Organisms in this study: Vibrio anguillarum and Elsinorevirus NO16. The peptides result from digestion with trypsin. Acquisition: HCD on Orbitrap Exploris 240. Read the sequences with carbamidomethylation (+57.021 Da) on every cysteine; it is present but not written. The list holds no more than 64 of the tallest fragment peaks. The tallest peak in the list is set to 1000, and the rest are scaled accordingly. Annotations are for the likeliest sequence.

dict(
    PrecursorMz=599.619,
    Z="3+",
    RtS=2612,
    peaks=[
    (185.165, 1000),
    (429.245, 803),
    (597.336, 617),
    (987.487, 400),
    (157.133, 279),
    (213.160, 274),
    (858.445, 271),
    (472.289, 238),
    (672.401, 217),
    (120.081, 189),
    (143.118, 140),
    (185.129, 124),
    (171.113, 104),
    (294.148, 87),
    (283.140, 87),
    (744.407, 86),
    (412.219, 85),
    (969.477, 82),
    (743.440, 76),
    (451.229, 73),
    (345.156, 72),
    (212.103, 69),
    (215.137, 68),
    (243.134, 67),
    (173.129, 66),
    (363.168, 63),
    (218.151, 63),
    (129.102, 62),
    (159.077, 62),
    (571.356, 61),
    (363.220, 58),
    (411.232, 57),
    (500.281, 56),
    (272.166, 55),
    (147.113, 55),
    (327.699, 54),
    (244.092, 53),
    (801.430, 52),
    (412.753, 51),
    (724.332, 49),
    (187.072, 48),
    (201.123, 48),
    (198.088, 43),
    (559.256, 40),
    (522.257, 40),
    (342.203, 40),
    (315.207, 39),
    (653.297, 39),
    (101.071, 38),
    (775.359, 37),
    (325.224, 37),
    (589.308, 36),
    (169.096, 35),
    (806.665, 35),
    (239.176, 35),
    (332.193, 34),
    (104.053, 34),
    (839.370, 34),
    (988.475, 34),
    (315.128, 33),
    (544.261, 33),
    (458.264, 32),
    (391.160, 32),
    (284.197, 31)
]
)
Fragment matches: imm Q 101.071, imm M 104.053, y1-H2O 129.102, y1 147.113, a2 157.133, b2 185.129, b3 284.197, y2 294.148, y4-CH4SO 458.264, y4 522.257, y5 653.297, y6 724.332, y7-CH4SO 775.359, y7 839.370
Match: ALVN(deam)AQSATTDAMDIM(ox)K
Certainty: 65%
Not ruled out: ALVNAQ(deam)SATTDAMDIM(ox)K 20%; ALVNAQSATTDAMDIM(ox)K via the M+1 peak 5%
A deamidated peptide is hard to tell from a heavier isotope of the unmodified one.
Neutral mass: 1795.835 Da